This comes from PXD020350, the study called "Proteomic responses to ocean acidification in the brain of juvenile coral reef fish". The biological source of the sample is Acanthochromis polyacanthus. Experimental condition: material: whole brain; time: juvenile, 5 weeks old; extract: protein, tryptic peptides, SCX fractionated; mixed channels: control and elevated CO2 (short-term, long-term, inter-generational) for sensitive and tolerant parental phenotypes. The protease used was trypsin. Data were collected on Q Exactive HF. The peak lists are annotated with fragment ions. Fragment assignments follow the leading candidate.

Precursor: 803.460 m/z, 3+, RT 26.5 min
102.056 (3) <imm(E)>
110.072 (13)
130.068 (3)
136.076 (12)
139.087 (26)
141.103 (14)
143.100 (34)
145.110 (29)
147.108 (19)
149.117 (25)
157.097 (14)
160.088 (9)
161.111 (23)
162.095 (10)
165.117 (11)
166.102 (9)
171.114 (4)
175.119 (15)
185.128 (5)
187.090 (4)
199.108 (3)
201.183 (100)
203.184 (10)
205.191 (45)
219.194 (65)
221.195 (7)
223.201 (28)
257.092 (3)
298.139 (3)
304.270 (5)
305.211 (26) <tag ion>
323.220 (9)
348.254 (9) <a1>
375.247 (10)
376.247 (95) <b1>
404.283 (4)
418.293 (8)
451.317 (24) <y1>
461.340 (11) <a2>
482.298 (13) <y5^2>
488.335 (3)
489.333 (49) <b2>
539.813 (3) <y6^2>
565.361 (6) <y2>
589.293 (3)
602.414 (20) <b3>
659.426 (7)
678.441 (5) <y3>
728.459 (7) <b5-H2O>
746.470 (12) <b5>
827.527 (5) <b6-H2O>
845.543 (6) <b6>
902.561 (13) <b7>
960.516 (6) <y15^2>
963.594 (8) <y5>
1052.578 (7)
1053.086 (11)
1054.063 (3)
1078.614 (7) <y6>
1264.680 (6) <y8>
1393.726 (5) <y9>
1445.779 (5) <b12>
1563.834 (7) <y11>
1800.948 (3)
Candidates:
  (+304.21)-AILGSVGIEADDERLNK(+304.21): 0.99
Modified residues: an iTRAQ 8-plex tag on the N-terminus and an iTRAQ 8-plex tag on K17
Matched intensity: 36%
Bonds covered: 13 of 16
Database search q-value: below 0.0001
Protein match: Large ribosomal subunit protein P2 (A0A3Q1GGV1)
Location: 25-41